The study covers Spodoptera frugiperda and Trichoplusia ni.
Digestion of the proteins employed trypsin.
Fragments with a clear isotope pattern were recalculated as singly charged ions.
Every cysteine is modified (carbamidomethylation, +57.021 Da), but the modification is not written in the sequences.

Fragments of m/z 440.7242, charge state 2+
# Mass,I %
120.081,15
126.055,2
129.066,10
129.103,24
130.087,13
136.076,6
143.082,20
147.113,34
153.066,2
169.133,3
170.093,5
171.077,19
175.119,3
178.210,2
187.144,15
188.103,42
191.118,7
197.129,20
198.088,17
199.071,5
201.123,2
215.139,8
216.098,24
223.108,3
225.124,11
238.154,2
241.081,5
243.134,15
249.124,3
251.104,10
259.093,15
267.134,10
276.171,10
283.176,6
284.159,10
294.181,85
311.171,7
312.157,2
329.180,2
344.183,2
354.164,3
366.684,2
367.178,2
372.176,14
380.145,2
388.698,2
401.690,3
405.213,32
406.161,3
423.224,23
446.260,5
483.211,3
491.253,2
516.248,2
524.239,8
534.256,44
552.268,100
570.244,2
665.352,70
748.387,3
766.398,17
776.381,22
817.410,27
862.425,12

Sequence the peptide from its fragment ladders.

From precursor m/z 440.7242 and charge 2+, the neutral mass comes to 879.434 Da.

y-ion ladder, read starting at the C-terminus, from H2O plus a proton (19.018):
y1 147.113: +128.095 = K
y2 294.181: +147.068 = F
y3 423.224: +129.043 = E
y4 552.268: +129.044 = E
y5 665.352: +113.084 = L/I
y6 766.398: +101.046 = T
Subtract the last y ion from the whole peptide (MH+): 114.04 = N

From a start of one proton (1.007), the b ions read from the N-terminal end:
b2 216.098: +215.091 = a gap that may be N + T, or Q + S (this step gives no order)
b3 329.180: +113.082 = L/I

Matched peptide: NTIEEFK. Calculated mass: 879.434 Da. The masses do not tell L from I, so that choice is not read from the ladders.

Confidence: 99%
Annotation: y(1) 147.113 | y(2) 294.181 | y(3) 423.224 | y(4) 552.268 | y(5) 665.352 | y(6) 766.398 | b(2) 216.098 | b(3) 329.180 | y(1)-H2O 129.103 | y(1)-NH3 130.087 | y(2)-H2O 276.171 | y(3)-H2O 405.213 | y(4)-H2O 534.256 | y(6)-H2O 748.387 | b(2)-H2O 198.088 | b(2)-NH3 199.071 | b(3)-H2O 311.171 | b(3)-NH3 312.157 | b(5)-NH3 570.244 | a(2) 188.103 | internal TI-CO 187.144 | internal TI-H2O 197.129 | internal TI 215.139 | internal IE-H2O 225.124 | internal EE-H2O 241.081 | internal IE 243.134 | internal EE 259.093 | internal TIE 344.183 | internal IEE-H2O 354.164 | internal IEE 372.176 | internal EEF 406.161 | imm(F) 120.081